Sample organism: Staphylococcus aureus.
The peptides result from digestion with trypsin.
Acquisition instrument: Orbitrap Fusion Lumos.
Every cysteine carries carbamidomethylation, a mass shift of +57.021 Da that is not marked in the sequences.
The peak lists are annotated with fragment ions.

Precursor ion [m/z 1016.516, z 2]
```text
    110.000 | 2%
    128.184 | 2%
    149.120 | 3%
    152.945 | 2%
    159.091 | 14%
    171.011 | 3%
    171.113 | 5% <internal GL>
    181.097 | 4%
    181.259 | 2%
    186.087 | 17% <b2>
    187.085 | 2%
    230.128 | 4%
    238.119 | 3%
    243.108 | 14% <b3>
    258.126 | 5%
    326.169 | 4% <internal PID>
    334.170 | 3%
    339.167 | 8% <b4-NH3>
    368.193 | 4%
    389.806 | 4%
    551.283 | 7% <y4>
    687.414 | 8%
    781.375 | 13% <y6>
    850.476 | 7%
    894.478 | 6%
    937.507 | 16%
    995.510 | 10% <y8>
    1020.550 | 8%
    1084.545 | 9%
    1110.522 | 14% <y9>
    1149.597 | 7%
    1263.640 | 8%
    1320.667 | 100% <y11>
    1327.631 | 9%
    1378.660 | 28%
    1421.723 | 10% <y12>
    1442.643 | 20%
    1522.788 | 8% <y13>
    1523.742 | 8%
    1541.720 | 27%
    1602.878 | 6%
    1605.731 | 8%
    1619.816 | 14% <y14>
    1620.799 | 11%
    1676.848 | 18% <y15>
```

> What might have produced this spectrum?
NAGLGPTTPIDTITEEQFK - 99%

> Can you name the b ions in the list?
b2 and b3.